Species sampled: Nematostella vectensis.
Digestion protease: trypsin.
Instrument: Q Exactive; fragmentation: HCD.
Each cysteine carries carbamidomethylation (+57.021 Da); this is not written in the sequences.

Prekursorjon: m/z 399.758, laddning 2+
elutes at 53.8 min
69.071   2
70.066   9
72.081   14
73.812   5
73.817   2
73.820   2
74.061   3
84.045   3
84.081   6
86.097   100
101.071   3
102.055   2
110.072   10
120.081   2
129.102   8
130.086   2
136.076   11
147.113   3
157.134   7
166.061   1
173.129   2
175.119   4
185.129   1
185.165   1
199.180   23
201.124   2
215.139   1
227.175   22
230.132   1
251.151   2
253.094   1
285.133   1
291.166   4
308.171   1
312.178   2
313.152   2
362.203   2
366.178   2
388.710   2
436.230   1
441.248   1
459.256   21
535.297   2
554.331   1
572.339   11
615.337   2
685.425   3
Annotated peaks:
ion	m/z
y1 +K	147.11
y3 +GS	291.17
y4 +A	362.20
y5 +P	459.26
y5^2+	230.13
y6 +I	572.34
y7 +L	685.43
b2 +IL	227.18
y1-H2O	129.10
y1-NH3	130.09
y5-H2O	441.25
y6-H2O	554.33
a2	199.18
PAGS internal	313.15
P immonium	70.07
K-NH3 immonium	84.08
L/I immonium	86.10
ID: ILIPAGSK, firm, 99%
Mods: none
Intensity explained: 70%
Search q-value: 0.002
Protein: Acetyltransferase component of pyruvate dehydrogenase complex (NEMVEDRAFT_v1g227398, A7SQK2)
Order not shown by the fragments: G6-S7